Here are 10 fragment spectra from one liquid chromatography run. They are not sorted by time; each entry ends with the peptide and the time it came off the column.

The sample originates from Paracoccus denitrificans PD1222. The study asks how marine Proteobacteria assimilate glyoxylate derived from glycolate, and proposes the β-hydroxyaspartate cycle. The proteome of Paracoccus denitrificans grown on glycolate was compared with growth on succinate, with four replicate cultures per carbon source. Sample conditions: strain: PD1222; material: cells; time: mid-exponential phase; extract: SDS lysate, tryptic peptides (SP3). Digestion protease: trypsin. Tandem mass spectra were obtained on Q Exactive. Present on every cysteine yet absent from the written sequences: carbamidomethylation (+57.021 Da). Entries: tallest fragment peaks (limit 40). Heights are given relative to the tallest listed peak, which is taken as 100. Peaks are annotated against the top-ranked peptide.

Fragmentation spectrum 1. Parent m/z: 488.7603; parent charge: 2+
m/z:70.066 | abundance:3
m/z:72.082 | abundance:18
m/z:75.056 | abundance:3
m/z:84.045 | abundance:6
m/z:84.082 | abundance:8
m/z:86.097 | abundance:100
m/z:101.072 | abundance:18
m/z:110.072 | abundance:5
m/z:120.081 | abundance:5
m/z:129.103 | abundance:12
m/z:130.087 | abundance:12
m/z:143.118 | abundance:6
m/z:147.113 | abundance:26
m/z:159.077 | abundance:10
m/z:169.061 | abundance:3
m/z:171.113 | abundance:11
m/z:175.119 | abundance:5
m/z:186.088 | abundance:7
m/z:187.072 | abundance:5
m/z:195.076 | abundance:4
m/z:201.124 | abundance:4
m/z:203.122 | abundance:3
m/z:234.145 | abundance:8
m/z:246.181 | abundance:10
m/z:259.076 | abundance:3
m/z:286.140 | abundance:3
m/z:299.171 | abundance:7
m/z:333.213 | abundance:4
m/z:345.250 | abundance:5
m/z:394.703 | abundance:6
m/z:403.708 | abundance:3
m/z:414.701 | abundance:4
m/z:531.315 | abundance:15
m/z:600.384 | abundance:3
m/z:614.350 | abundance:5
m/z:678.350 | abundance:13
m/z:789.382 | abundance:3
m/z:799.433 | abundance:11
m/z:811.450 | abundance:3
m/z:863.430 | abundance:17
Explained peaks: L/I immonium = 86.097; y1+ = 147.113; V immonium = 72.082; Q immonium = 101.072; y8+ = 863.430; y5+ = 531.315; y6+ = 678.350; y1-H2O+ = 129.103; y1-NH3+ = 130.087; b2+ = 171.113; y8-CH4SO+ = 799.433; internal GE-CO = 159.077; y2+ = 246.181; K-NH3 immonium = 84.082; internal GQ = 186.088; b3+ = 299.171; a2+ = 143.118; y7-H2O++ = 394.703; E-H2O immonium = 84.045; y6-CH4SO+ = 614.350; internal GE = 187.072; y3+ = 345.250; y7++ = 403.708; internal GE-H2O = 169.061; internal GEV = 286.140; y7-NH3+ = 789.382
Best candidate: LGQM(ox)GEVVK
Assignment confidence: 0.99
Runners-up: none in contention
tR = 16.8 min

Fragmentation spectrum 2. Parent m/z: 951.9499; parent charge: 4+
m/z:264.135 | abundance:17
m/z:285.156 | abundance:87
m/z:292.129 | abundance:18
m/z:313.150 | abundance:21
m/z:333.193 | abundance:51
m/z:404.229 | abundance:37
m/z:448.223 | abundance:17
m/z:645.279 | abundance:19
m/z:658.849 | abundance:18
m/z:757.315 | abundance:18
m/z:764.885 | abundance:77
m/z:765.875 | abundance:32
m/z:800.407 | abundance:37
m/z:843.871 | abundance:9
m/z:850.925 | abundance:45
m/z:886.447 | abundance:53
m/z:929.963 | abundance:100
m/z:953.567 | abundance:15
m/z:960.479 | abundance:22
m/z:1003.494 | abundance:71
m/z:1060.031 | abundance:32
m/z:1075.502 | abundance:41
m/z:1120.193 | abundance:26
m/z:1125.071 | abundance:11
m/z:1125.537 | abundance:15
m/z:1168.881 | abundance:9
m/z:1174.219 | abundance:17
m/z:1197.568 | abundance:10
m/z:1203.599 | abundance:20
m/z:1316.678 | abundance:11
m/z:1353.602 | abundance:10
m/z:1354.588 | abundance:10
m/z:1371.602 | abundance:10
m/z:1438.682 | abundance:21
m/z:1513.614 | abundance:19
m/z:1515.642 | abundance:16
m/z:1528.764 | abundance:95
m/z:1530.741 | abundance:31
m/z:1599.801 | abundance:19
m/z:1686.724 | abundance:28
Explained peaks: y17++ = 929.963; y13+ = 1528.764; b3+ = 285.156; y13++ = 764.885; y18++ = 1003.494; y16++ = 886.447; y2+ = 333.193; y15++ = 850.925; y9+ = 1075.502; y3+ = 404.229; y14++ = 800.407; y19++ = 1060.031; b14+ = 1686.724; y8+ = 960.479; y25++ = 1438.682; y10+ = 1203.599; y14+ = 1599.801; y11++ = 658.849; internal QY = 292.129; internal QY-CO = 264.135; y30+++ = 1174.219; b4+ = 448.223; y11+ = 1316.678; b12-NH3+ = 1354.588; b12-H2O+ = 1353.602; b12+ = 1371.602; b14++ = 843.871
Best candidate: GVQYMVNHPEESWELFSATAPDLKDELNAEAWK
Assignment confidence: 0.99
Runners-up: none in contention
tR = 113.3 min

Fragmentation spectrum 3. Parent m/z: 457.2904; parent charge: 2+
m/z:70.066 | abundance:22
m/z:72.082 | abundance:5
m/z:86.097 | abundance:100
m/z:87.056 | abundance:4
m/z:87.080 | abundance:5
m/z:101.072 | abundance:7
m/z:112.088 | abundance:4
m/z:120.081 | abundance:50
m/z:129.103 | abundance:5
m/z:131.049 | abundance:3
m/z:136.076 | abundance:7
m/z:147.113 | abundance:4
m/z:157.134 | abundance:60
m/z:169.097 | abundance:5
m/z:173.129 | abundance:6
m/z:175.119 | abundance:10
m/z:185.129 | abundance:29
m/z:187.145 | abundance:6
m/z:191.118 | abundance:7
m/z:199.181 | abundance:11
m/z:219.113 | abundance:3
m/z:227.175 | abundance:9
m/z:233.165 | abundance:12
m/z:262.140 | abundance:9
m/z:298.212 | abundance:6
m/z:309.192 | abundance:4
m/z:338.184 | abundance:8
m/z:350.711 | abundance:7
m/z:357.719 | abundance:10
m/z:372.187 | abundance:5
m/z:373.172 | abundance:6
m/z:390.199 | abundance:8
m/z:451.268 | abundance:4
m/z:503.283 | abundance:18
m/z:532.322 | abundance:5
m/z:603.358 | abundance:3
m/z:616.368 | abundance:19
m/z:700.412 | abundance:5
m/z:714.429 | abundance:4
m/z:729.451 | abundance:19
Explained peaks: L/I immonium = 86.097; a2+ = 157.134; b2+ = 185.129; y5+ = 616.368; y6+ = 729.451; y4+ = 503.283; internal LL-CO = 199.181; internal LL = 227.175; y2+ = 262.140; y3+ = 390.199; Q immonium = 101.072; b3+ = 298.212; y3-NH3+ = 373.172; y3-H2O+ = 372.187; y1-H2O+ = 129.103; y1+ = 147.113
Best candidate: ALLLLQDK
Assignment confidence: 0.99
Runners-up: none in contention
tR = 64.8 min

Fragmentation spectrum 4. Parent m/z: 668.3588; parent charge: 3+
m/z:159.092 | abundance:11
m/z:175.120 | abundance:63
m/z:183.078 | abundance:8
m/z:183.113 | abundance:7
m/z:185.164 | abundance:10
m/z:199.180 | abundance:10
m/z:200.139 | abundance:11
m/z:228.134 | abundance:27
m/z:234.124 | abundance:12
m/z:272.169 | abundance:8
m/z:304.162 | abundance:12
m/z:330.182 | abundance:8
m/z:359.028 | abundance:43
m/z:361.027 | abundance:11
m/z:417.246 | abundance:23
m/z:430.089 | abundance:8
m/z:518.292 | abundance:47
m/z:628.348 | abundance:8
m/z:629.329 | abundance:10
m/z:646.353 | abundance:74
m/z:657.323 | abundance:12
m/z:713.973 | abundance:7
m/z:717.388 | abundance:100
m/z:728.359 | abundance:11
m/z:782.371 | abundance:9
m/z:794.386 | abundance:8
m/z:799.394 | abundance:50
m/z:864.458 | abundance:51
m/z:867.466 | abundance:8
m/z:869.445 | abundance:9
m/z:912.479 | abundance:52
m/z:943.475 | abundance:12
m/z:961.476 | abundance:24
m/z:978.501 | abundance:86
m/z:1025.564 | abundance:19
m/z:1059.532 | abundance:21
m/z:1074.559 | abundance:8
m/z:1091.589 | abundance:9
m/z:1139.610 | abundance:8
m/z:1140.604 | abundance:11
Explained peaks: y6+ = 717.388; y8+ = 978.501; y5+ = 646.353; y1+ = 175.120; b9+ = 912.479; y7+ = 864.458; b8+ = 799.394; y4+ = 518.292; internal LN = 228.134; y8-NH3+ = 961.476; y3+ = 417.246; b10+ = 1025.564; b6+ = 657.323; y2+ = 304.162; b7+ = 728.359; b2+ = 200.139; b11+ iso1 = 1140.604; y5-NH3+ = 629.329; y9+ = 1091.589; b8-NH3+ = 782.371; y5-H2O+ = 628.348; y9-NH3+ = 1074.559; b11+ = 1139.610; b2-NH3+ = 183.113
Best candidate: AKLDDNAALLNFAQTLER
Assignment confidence: 0.99
Runners-up: none in contention
tR = 98.8 min

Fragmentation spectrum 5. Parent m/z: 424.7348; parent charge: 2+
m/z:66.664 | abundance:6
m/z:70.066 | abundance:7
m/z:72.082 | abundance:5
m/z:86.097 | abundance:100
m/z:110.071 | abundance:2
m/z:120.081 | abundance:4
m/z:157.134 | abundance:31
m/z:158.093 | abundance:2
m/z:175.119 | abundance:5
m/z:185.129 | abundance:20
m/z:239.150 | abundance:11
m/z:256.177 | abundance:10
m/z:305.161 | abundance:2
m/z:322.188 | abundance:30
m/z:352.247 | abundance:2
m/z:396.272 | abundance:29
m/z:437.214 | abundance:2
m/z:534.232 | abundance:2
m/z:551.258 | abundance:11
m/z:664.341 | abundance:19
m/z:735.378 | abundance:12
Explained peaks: L/I immonium = 86.097; a2+ = 157.134; y2+ = 322.188; b2+ = 185.129; y5+ = 664.341; y6+ = 735.378; y4+ = 551.258; y1+ = 175.119; F immonium = 120.081; y3+ = 437.214; y2-NH3+ = 305.161; y1-NH3+ = 158.093; y4-NH3+ = 534.232
Best candidate: LALNDFR
Assignment confidence: 0.99
Runners-up: none in contention
tR = 53.0 min

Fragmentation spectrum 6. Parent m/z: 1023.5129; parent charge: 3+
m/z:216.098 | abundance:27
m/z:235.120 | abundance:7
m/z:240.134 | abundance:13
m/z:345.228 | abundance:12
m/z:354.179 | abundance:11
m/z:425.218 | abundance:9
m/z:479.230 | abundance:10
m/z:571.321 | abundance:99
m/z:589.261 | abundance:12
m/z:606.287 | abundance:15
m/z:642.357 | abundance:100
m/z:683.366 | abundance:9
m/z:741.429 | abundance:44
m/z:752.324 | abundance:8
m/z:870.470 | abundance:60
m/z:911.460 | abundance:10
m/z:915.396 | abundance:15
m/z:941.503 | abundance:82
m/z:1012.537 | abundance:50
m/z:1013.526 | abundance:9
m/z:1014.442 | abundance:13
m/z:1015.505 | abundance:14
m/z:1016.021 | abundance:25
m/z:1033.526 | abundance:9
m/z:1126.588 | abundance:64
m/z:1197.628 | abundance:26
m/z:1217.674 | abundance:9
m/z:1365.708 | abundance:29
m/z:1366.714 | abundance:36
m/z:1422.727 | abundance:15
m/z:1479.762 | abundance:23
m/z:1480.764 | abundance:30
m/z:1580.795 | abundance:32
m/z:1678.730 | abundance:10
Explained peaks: y6+ = 642.357; y5+ = 571.321; y9+ = 941.503; y11+ = 1126.588; y8+ = 870.470; y10+ = 1012.537; y7+ = 741.429; y14+ iso1 = 1366.714; y17+ = 1580.795; y16+ iso1 = 1480.764; y14+ = 1365.708; b2+ = 216.098; y12+ = 1197.628; y16+ = 1479.762; b8-NH3+ = 915.396; b6+ = 606.287; y15+ = 1422.727; b9-NH3+ = 1014.442; internal PAA = 240.134; y3+ = 345.228; b6-NH3+ = 589.261; internal PAAN = 354.179; internal PAANA = 425.218; y14++ = 683.366; b7-NH3+ = 752.324
Best candidate: NTSGFVYYVSVTGITGGPAANAAEVAPEVAR
Assignment confidence: 0.99
Runners-up: none in contention
tR = 107.6 min

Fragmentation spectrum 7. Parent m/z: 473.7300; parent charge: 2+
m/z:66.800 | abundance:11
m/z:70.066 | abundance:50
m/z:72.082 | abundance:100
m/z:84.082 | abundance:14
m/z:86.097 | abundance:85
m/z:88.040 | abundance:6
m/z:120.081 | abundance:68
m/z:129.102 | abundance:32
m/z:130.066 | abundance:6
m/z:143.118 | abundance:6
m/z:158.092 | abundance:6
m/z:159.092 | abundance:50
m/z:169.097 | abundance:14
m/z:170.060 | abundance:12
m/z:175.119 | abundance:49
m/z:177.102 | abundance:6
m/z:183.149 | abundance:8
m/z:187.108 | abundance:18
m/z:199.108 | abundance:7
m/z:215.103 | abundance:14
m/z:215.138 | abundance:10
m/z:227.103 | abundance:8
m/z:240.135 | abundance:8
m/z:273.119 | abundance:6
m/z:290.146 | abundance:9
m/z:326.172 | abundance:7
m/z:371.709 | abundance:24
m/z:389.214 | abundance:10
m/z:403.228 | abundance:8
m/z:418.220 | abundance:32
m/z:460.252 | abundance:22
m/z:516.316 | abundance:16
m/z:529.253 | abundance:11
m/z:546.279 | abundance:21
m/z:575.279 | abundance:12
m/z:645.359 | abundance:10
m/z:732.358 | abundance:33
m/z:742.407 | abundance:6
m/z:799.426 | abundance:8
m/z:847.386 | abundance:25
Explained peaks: V immonium = 72.082; W immonium = 159.092; y1+ = 175.119; y5+ = 732.358; y3+ = 418.220; y6+ = 847.386; y4+ = 546.279; a2+ = 187.108; b2+ = 215.103; y4-NH3+ = 529.253; y1-NH3+ = 158.092; D immonium = 88.040
Best candidate: VDWQGWR
Assignment confidence: 0.99
Runners-up: none in contention
tR = 54.6 min

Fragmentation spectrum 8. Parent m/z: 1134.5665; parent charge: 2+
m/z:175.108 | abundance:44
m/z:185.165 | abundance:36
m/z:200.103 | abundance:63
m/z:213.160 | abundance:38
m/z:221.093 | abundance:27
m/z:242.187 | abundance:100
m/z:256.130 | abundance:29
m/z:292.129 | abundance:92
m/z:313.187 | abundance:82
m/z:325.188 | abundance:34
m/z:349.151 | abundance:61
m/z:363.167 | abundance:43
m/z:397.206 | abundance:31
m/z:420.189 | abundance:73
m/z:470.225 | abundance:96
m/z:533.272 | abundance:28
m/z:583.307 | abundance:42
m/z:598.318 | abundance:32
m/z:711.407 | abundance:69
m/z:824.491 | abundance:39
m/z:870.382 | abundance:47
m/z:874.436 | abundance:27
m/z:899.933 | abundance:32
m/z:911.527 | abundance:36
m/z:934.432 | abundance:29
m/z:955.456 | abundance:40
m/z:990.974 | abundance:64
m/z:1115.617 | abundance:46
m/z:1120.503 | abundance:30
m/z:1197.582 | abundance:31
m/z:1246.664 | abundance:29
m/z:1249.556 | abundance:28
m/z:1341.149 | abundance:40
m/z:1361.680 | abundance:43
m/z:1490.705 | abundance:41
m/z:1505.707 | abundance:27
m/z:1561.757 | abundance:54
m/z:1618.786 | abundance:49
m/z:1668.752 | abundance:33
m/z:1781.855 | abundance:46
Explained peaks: b2+ = 242.187; internal PASVD = 470.225; internal SGF = 292.129; internal QAL = 313.187; internal AGYQ = 420.189; b7+ = 711.407; b19++ = 990.974; internal GYQ = 349.151; b15+ = 1561.757; b16+ = 1618.786; b11+ = 1115.617; b17+ = 1781.855; y2+ = 175.108; b13+ = 1361.680; internal YQA = 363.167; internal PASVDL = 583.307; b14+ = 1490.705; b18++ = 955.456; b8+ = 824.491; b9+ = 911.527; internal PAS = 256.130; b12+ = 1246.664
Best candidate: IKPASVDLSGFMDEAGYQALVG
Assignment confidence: 0.99
Runners-up: none in contention
tR = 112.5 min

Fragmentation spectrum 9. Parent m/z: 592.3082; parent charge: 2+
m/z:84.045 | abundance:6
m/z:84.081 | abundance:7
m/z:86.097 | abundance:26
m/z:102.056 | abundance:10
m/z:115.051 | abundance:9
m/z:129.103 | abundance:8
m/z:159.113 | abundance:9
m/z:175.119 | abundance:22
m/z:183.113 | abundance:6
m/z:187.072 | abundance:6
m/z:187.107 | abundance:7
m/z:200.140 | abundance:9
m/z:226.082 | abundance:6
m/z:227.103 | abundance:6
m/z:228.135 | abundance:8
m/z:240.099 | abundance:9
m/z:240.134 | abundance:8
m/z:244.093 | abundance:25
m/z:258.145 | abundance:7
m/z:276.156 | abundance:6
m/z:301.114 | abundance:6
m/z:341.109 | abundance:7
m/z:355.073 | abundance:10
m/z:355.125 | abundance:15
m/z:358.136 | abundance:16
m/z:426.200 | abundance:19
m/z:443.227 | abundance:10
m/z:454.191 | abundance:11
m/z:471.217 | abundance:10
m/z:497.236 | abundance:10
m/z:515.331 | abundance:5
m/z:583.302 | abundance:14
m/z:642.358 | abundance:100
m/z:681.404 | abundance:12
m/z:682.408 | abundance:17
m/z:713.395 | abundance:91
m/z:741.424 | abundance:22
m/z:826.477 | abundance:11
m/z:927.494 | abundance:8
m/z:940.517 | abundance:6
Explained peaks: y6+ = 642.358; y7+ = 713.395; L/I immonium = 86.097; b3+ = 244.093; y1+ = 175.119; b4+ = 358.136; precursor-H2O++ = 583.302; b5-NH3+ = 454.191; y8+ = 826.477; a5+ = 443.227; E immonium = 102.056; b5+ = 471.217; b2+ = 115.051; internal NI-CO = 200.140; internal NI = 228.135; internal APA = 240.134; b4-NH3+ = 341.109; b3-H2O+ = 226.082; internal GEN = 301.114; y9+ = 940.517; E-H2O immonium = 84.045; internal GE = 187.072
Best candidate: GGENIAPAAVER
Assignment confidence: 0.99
Runners-up: none in contention
tR = 27.9 min

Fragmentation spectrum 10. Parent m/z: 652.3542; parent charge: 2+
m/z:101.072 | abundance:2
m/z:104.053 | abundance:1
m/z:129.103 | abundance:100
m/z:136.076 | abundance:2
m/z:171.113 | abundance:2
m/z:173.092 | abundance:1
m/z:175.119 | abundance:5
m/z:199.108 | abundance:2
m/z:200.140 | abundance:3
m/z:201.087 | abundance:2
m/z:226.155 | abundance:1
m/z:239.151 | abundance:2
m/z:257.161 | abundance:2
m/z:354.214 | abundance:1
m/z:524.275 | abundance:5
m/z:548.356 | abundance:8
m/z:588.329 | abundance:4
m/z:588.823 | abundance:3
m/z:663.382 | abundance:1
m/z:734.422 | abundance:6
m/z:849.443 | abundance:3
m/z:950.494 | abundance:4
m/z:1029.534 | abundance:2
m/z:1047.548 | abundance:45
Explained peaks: y9+ = 1047.548; y4+ = 548.356; y6+ = 734.422; y1+ = 175.119; y9++ = 524.275; y8+ = 950.494; y10++ = 588.329; internal AK = 200.140; y7+ = 849.443; b3-H2O+ = 239.151; a2+ = 101.072; internal PT-CO = 171.113; internal PT = 199.108; y9-H2O+ = 1029.534; b3+ = 257.161; y5+ = 663.382; b4+ = 354.214; internal KP = 226.155
Best candidate: GAKPTDADFLLR
Assignment confidence: 0.99
Runners-up: none in contention
tR = 53.4 min